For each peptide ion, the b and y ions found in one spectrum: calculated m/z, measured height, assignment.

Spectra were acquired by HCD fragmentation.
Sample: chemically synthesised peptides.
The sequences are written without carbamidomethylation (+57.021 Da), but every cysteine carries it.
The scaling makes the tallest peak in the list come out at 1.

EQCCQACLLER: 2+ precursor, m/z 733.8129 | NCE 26
175.119:0.26 [y1+]
258.108:0.23 [b2+]
304.162:0.47 [y2+]
417.246:0.54 [y3+]
418.139:0.09 [b3+]
525.247:0.08 [y8++]
530.330:0.36 [y4+]
578.170:0.03 [b4+]
605.262:0.81 [y9++]
690.360:0.85 [y5+]
761.397:1.00 [y6+]
777.265:0.05 [b6+]
889.456:0.60 [y7+]
1049.487:0.69 [y8+]
1163.464:0.02 [b9+]
1209.517:0.68 [y9+]

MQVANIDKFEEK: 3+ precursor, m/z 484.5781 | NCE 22
147.113:0.02 [y1+]
260.106:0.25 [b2+]
276.155:0.06 [y2+]
340.684:0.02 [y5++]
359.175:0.03 [b3+]
398.198:0.01 [y6++]
405.198:0.01 [y3+]
430.212:0.01 [b4+]
450.734:0.01 [b8++]
454.740:0.01 [y7++]
511.761:0.04 [y8++]
524.268:0.01 [b9++]
544.255:0.01 [b5+]
547.280:0.20 [y9++]
552.266:0.02 [y4+]
588.790:0.02 [b10++]
596.814:1.00 [y10++]
660.843:0.39 [y11++]
680.361:0.02 [y5+]
772.366:0.01 [b7+]
795.388:0.02 [y6+]
900.461:0.01 [b8+]
908.472:0.01 [y7+]
1022.515:0.01 [y8+]
1047.529:0.01 [b9+]
1093.552:0.01 [y9+]

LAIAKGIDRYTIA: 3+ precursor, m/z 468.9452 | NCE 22
185.128:0.31 [b2+]
203.139:0.04 [y2+]
298.213:0.03 [b3+]
304.187:0.01 [y3+]
369.250:0.02 [b4+]
454.745:0.01 [y8++]
469.793:0.01 [b9++]
497.345:0.01 [b5+]
518.793:0.07 [y9++]
551.324:0.01 [b10++]
554.311:0.16 [y10++]
601.848:0.47 [b11++]
610.854:1.00 [y11++]
623.351:0.01 [y5+]
646.372:0.64 [y12++]
658.390:0.25 [b12++]
738.378:0.02 [y6+]
851.462:0.01 [y7+]
908.484:0.03 [y8+]
1036.579:0.01 [y9+]
1107.616:0.01 [y10+]
1202.689:0.01 [b11+]

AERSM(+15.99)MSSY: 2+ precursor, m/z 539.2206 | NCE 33
182.081:1.00 [y1+]
201.087:0.02 [b2+]
269.113:0.53 [y2+]
296.131:0.12 [b5++]
356.145:0.04 [y3+]
357.188:0.07 [b3+]
361.652:0.03 [b6++]
405.168:0.09 [b7++]
444.220:0.04 [b4+]
448.684:0.02 [b8++]
591.255:0.43 [b5+]
722.296:0.45 [b6+]
809.328:0.45 [b7+]
877.354:0.04 [y7+]
896.360:0.36 [b8+]